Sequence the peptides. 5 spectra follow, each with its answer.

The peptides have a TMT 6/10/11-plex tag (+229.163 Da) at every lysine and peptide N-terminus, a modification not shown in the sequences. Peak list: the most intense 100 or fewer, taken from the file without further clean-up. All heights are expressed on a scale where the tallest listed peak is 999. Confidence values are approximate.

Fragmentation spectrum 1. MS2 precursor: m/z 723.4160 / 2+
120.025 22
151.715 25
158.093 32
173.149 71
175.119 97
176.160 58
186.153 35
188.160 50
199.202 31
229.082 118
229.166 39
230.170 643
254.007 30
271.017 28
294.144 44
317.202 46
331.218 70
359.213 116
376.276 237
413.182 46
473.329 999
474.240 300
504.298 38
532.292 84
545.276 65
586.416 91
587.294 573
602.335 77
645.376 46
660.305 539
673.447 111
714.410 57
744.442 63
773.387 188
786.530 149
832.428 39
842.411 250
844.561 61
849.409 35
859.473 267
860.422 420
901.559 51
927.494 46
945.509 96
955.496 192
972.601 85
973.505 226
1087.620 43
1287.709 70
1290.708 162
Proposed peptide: EDADLSLPK - 99%
Monoisotopic mass: 1444.8179 Da
Error: -0.3 ppm
Backbone bonds with an ion: 8 of 8
From protein: AHNAK nucleoprotein (AHNAK, A0A8C0MJ24)
Stretches of unproven order: none
Labelled peaks: 230.17 tag ion, 331.22 a1, 359.21 b1, 376.28 y1, 473.33 y2, 474.24 b2, 545.28 b3, 586.42 y3, 660.31 b4, 673.45 y4, 714.41 precursor-H2O^2, 773.39 b5, 786.53 y5, 832.43 a6, 842.41 b6-H2O, 860.42 b6, 901.56 y6, 945.51 a7, 955.50 b7-H2O, 972.60 y7, 973.51 b7, 1087.62 y8

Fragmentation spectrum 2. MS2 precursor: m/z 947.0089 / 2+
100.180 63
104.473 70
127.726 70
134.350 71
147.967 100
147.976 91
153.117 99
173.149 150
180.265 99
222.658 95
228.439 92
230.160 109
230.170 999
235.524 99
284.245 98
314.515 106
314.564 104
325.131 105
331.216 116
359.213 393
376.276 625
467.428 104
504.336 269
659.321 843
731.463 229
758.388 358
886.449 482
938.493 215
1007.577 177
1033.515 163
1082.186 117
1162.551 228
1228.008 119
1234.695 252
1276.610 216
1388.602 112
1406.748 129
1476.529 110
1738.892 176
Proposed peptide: EQGDVQFENLQK - 99%
Monoisotopic mass: 1892.0045 Da
Error: -0.7 ppm
Backbone bonds with an ion: 10 of 11
From protein: Serine/threonine-protein kinase RIO1 (RIOK1, A0A8C0N685)
Stretches of unproven order: G3-D4
Labelled peaks: 230.17 tag ion, 331.22 a1, 359.21 b1, 376.28 y1, 504.34 y2, 659.32 b4, 731.46 y4, 758.39 b5, 886.45 b6, 938.49 precursor-NH3^2, 1007.58 y6, 1033.52 b7, 1162.55 b8, 1234.70 y8, 1276.61 b9, 1406.75 y10

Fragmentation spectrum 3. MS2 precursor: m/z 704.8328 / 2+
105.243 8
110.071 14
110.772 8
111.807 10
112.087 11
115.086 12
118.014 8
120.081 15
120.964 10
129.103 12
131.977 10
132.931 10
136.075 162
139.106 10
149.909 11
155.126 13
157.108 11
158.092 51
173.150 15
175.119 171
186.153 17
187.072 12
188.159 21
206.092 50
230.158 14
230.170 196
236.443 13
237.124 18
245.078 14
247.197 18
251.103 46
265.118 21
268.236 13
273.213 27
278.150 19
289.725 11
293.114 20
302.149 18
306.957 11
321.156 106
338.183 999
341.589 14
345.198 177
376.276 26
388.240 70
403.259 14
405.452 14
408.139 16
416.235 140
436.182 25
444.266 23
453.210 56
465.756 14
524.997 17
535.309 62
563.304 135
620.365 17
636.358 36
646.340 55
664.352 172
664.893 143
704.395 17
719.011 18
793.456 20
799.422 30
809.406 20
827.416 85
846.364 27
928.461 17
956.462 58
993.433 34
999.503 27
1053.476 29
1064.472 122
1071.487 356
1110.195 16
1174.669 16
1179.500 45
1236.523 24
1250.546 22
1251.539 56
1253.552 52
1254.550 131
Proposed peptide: DAFTYEDYR - 99%
Monoisotopic mass: 1407.6510 Da
Error: +0.1 ppm
Backbone bonds with an ion: 8 of 8
From protein: Actin-histidine N-methyltransferase (SETD3, E2RBS6)
Stretches of unproven order: none
Labelled peaks: 112.09 imm R-NH3, 120.08 imm F, 136.08 imm Y, 157.11 y1-H2O, 158.09 y1-NH3, 175.12 y1, 230.17 tag ion, 237.12 internal TY-CO, 245.08 internal ED, 265.12 internal TY, 293.11 internal YE, 321.16 y2-NH3, 338.18 y2, 345.20 b1, 388.24 a2, 408.14 internal YED, 416.24 b2, 436.18 y3-NH3, 453.21 y3, 535.31 a3, 563.30 b3, 636.36 a4, 646.34 b4-H2O, 664.35 b4, 799.42 a5, 809.41 b5-H2O, 827.42 b5, 846.36 y6, 928.46 a6, 956.46 b6, 993.43 y7, 1053.48 b7-H2O, 1064.47 y8, 1071.49 b7

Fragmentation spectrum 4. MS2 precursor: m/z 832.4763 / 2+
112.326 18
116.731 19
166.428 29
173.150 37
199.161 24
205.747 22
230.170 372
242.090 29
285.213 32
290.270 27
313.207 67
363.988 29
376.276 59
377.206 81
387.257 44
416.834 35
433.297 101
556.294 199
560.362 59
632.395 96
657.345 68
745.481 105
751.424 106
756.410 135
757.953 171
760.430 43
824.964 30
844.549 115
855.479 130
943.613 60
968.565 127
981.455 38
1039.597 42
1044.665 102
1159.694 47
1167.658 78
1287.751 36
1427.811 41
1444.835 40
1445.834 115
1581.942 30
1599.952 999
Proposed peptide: M[Oxidation]QDTVVLAQGK - 99%
Monoisotopic mass: 1662.9380 Da
Error: +0.0 ppm
Backbone bonds with an ion: 9 of 10
From protein: PPFIA binding protein 1 (PPFIBP1, A0A8C0Z1S3)
Stretches of unproven order: A8-Q9
Labelled peaks: 230.17 tag ion, 376.28 y1, 377.21 b1, 433.30 y2, 556.29 b3-CH4SO, 632.40 y4, 657.35 b4-CH4SO, 745.48 y5, 756.41 b5-CH4SO, 844.55 y6, 855.48 b6-CH4SO, 943.61 y7, 968.57 b7-CH4SO, 1039.60 b8-CH4SO, 1044.67 y8, 1159.69 y9, 1167.66 b9-CH4SO, 1287.75 y10

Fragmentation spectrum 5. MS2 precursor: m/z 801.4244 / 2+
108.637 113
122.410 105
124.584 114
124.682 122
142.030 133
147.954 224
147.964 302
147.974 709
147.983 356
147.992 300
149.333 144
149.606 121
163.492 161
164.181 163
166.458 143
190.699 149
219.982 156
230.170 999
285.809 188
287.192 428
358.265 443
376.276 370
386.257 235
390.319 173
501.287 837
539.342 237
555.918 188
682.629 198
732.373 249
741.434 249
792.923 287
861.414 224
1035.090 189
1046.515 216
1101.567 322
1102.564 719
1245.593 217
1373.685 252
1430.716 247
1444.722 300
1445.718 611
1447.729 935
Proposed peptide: GVDSSGETTYK - 99%
Monoisotopic mass: 1600.8350 Da
Error: -0.5 ppm
Backbone bonds with an ion: 7 of 10
From protein: Phosphatidylinositol-4-phosphate 5-kinase type 1 alpha (PIP5K1A, A0A8C0YXC3)
Stretches of unproven order: S4-G6
Labelled peaks: 230.17 tag ion, 287.19 b1, 358.27 a2, 376.28 y1, 386.26 b2, 501.29 b3, 539.34 y2, 732.37 b6, 741.43 y4, 861.41 b7, 1101.57 y8

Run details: Source species: Canis lupus familiaris. Digestion: trypsin. Which instrument? Orbitrap Fusion Lumos.